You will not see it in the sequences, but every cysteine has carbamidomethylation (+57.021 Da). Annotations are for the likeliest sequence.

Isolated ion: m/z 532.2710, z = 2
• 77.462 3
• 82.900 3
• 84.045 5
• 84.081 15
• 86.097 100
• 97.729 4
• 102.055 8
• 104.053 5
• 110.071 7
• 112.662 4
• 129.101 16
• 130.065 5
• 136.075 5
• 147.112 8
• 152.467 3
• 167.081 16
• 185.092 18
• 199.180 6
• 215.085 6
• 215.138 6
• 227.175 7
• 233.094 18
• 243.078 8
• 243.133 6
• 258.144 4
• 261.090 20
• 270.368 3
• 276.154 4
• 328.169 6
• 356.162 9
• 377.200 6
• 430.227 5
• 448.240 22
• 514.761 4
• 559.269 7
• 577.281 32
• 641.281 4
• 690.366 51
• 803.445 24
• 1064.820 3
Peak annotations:
147.11 → y1 +K
276.15 → y2 +E
377.20 → y3 +T
448.24 → y4 +A
577.28 → y5 +E
690.37 → y6 +L
803.45 → y7 +I
261.09 → b2 +EM
129.10 → y1-H2O
258.14 → y2-H2O
430.23 → y4-H2O
559.27 → y5-H2O
243.08 → b2-H2O
356.16 → b3-H2O
102.06 → a1
233.09 → a2
199.18 → internal-IL-CO
215.14 → internal-LE-CO
227.18 → internal-IL
243.13 → internal-LE
84.05 → E-H2O immonium
84.08 → K-NH3 immonium
86.10 → L/I immonium
104.05 → M immonium
First choice: EMILEATEK
Reliability: 99%
Modifications: none
Error: +0.7 ppm
Share of listed intensity explained: 81%
Cleavages seen: 7 of 8
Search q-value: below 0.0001
From protein: Fumarate hydratase class II (fumC, A0ABM5M0W0)

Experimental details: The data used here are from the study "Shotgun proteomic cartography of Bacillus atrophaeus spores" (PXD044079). This sample is of Bacillus atrophaeus ATCC 9372 origin. Conditions of this sample: strain: ATCC 9372; material: spores; extract: SDS-PAGE single band, trypsin digest. Proteolysis was carried out with trypsin. The measurements were made on Q Exactive HF.